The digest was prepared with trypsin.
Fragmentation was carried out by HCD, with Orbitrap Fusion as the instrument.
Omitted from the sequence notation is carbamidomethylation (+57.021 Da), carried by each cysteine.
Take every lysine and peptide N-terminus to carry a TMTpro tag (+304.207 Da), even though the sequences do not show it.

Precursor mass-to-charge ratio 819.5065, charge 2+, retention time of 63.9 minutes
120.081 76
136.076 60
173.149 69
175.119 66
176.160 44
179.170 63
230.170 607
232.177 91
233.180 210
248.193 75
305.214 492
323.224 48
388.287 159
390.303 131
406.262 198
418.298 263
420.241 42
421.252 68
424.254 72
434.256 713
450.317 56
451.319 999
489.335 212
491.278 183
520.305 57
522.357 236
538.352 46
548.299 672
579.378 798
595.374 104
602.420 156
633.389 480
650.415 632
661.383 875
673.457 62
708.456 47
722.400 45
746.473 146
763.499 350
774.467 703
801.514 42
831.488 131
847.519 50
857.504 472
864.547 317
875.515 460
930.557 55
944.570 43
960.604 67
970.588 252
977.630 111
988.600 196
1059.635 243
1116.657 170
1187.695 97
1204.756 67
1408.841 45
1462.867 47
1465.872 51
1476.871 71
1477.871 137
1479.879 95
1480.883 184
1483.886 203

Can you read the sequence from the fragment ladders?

The uncharged mass of the precursor at m/z 819.5065 (2+) is 1636.998 Da.

y ladder, read from the C-terminal end, beginning with water plus a proton (19.018):
y1 451.319: +432.301 = K(+304.21)
y2 522.357: +71.038 = A
y3 579.378: +57.021 = G
y4 650.415: +71.037 = A
y5 763.499: +113.084 = L/I
y6 864.547: +101.048 = T
y7 977.630: +113.083 = L/I
y ion 1204.756: +227.126 = possibly A + R, or L/I + N, or Q + V
MH+ - last y ion: 433.25 = E with the terminal +304.21

b ladder, read from the N-terminal end, beginning with a proton (1.007):
b1 434.256: +433.249 = E with the terminal +304.21
b2 491.278: +57.022 = G
b3 548.299: +57.021 = G
b4 661.383: +113.084 = L/I
b5 774.467: +113.084 = L/I
b6 875.515: +101.048 = T
b7 988.600: +113.085 = L/I
b8 1059.635: +71.035 = A
b9 1116.657: +57.022 = G
b10 1187.695: +71.038 = A
MH+ less water exceeds the last b ion by 432.30, corresponding to K(+304.21)

The peptide EGGLLTLAGAK is the match, with a theoretical mass of 1637.001 Da. The mass differences alone cannot distinguish L from I.

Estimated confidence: firm
Identified fragments: 451.319 is y1, 661.383 is b4, 579.378 is y3, 434.256 is b1, 774.467 is b5, 548.299 is b3, 650.415 is y4, 305.214 is intact tag, 633.389 is y4-NH3, 857.504 is b6-H2O, 875.515 is b6, 763.499 is y5, 864.547 is y6, 970.588 is b7-H2O, 1059.635 is b8, 522.357 is y2, 406.262 is a1, 988.600 is b7, 491.278 is b2, 1116.657 is b9, 746.473 is y5-NH3, 977.630 is y7, 1187.695 is b10, 1204.756 is y10, 960.604 is y7-NH3, 520.305 is a3, 847.519 is y6-NH3